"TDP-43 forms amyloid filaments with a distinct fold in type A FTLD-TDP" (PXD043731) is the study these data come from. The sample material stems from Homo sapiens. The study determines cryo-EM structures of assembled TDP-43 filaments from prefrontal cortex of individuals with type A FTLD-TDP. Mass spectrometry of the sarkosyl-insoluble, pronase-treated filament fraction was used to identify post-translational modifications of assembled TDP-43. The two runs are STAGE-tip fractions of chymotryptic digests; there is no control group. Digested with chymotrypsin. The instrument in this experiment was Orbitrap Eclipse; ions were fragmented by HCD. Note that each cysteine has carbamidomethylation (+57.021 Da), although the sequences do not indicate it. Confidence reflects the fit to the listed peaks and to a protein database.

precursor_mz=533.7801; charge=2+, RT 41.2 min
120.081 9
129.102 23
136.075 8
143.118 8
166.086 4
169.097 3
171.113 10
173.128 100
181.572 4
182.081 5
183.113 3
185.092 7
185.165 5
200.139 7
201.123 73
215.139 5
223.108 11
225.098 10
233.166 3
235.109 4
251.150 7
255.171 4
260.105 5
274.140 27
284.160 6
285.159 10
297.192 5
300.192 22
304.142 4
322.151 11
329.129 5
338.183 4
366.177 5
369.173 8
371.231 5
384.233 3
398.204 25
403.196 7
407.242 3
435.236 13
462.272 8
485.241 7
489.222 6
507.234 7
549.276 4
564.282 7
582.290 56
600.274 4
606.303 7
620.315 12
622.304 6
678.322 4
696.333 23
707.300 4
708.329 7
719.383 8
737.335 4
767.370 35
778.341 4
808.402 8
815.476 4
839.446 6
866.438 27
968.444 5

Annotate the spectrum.
398.204 y3; 485.241 y4; 582.290 y5; 696.333 y6; 767.370 y7; 866.438 y8; 201.123 b2; 300.192 b3; 371.231 b4; 564.282 y5-H2O; 678.322 y6-H2O; 183.113 b2-H2O; 173.128 a2; 143.118 int(VA-CO); 171.113 int(VA); 185.092 int(PS); 225.098 int(SH); 251.150 int(HL); 285.159 int(VAN); 304.142 int(PSH-H2O); 322.151 int(PSH); 338.183 int(SHL); 435.236 int(PSHL)

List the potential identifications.
SLVANPSHLE, probability 0.99

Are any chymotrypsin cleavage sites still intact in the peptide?
2 missed: after L2 and L9.